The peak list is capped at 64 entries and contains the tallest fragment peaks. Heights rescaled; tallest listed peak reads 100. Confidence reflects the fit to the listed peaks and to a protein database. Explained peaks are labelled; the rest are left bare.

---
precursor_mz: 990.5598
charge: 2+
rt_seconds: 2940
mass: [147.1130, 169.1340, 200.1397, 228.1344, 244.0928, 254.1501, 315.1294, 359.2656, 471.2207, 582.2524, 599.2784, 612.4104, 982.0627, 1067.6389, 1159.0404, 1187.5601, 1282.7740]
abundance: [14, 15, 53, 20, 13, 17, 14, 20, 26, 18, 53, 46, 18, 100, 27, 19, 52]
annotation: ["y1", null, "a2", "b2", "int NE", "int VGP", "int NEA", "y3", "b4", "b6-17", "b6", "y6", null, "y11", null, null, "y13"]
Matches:
1) [Carbamidomethyl]-AVNEAGVSKPSATVGPVIVK (doubtful)
Precursor neutral mass: 1979.105 Da

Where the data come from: In terms of species, the sample is from Mus musculus. Sample details: material: soleus muscle fiber sarcoplasm, laser-microdissected; extract: tryptic digest. enzyme=trypsin. The data come from Q Exactive.